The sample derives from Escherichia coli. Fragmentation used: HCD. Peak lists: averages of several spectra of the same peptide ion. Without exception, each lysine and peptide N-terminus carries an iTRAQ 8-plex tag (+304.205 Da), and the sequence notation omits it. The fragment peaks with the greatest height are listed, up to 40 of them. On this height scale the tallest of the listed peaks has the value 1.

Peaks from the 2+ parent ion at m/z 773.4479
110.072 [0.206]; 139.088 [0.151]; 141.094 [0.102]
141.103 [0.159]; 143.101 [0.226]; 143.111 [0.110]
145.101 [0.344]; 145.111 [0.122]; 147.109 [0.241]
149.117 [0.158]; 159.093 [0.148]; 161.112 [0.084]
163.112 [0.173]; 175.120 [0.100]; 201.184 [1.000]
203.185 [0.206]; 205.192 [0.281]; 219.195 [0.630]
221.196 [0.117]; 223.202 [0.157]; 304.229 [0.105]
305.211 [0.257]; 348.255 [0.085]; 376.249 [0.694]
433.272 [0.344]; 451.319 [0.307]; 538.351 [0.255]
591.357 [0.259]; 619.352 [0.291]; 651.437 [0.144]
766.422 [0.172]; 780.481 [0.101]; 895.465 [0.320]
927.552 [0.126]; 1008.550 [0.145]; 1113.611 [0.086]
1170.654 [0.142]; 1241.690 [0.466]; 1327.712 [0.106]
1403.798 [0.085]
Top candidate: AGWFELSK
Estimated confidence: almost certain
Elemental formula: C59[13C]14H112N16[15N]2O18
Calculated mass: 1544.8812 Da
Explained intensity: 41%
Backbone bonds with an ion: 7 of 7
Protein: UPF0339 protein YegP (yegP, P76402)
Residues the ladder does not order: none
Fragment annotation: 159.09: immonium W, 305.21: cleaved tag, 348.26: a1, 376.25: b1, 433.27: b2, 451.32: y1, 538.35: y2, 591.36: a3, 619.35: b3, 651.44: y3, 766.42: b4, 780.48: y4, 895.47: b5, 927.55: y5, 1008.55: b6, 1170.65: y7